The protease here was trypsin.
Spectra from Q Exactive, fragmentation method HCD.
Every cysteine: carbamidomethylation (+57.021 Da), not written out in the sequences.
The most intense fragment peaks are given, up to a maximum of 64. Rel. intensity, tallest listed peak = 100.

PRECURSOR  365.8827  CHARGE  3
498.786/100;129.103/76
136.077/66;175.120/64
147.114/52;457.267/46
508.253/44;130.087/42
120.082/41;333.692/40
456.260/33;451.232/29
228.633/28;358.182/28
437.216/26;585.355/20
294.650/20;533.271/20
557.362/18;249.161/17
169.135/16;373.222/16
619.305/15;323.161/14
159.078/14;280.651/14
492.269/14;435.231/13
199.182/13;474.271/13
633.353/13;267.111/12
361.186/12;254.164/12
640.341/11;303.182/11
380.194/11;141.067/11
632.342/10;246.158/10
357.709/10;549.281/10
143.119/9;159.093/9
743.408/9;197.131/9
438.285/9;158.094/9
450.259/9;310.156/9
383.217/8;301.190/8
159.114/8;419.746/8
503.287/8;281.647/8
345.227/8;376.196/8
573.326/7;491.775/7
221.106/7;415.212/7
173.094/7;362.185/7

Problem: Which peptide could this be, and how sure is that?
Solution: VPRPETAVAR
Posterior probability: 0.99

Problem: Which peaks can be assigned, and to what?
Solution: 175.120 (y1), 246.158 (y2), 345.227 (y3), 743.408 (y7), 450.259 (y8++), 498.786 (y9++), 197.131 (b2), 158.094 (y1-NH3), 169.135 (a2)